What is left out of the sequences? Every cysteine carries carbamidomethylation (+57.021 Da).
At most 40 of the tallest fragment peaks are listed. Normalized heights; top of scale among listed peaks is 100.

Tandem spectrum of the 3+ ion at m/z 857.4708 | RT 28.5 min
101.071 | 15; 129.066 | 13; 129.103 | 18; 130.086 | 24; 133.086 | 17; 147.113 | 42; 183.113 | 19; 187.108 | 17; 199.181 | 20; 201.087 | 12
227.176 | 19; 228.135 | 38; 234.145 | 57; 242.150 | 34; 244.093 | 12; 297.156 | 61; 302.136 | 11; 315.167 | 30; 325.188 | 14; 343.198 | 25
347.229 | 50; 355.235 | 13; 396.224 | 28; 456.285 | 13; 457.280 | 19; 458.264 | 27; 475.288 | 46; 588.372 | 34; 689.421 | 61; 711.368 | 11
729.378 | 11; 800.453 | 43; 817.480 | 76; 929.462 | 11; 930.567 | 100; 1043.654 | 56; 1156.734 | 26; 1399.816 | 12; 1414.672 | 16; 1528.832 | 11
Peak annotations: 147.113 y1+ | 234.145 y2+ | 347.229 y3+ | 475.288 y4+ | 588.372 y5+ | 689.421 y6+ | 817.480 y7+ | 930.567 y8+ | 1043.654 y9+ | 1156.734 y10+ | 1399.816 y13+ | 129.066 b2+ | 228.135 b3+ | 315.167 b4+ | 729.378 b8+ | 929.462 b10+ | 1414.672 b15+ | 129.103 y1-H2O+ | 130.086 y1-NH3+ | 457.280 y4-H2O+ | 458.264 y4-NH3+ | 800.453 y7-NH3+ | 297.156 b4-H2O+ | 396.224 b5-H2O+ | 711.368 b8-H2O+ | 101.071 a2+ | 187.108 int. VS | 199.181 int. LL-CO | 201.087 int. AE | 227.176 int. LL | 242.150 int. LQ | 244.093 int. DGA | 302.136 int. SVD | 325.188 int. LQT-H2O | 343.198 int. LQT | 355.235 int. LLQ | 456.285 int. LLQT
Top hit: GAVSVDSLAELEDGALLLQTLQLSK (99%)
PTMs: none | Elemental formula: C112H192N28O40 | Monoisotopic mass: 2569.3851 Da | Error: +2.1 ppm | Intensity explained: 96% | Bonds covered: 16 of 24 | Precursor neutral mass: 2569.391 Da | Order not shown by the fragments: G1-A2, V5-L8, A9-E10, L11-E12, D13-A15

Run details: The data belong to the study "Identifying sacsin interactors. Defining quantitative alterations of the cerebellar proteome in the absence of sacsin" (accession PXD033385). Species listed for the study: Homo sapiens and Mus musculus. Sample details: strain: SH-SY5Y; material: SH-SY5Y cells differentiated into neurons; genotype: wild type; treatment: anti-sacsin immunoprecipitation; extract: sacsin immunoprecipitation eluate; method: Q Exactive HF. The proteins were cleaved with trypsin. Which fragmentation method? HCD.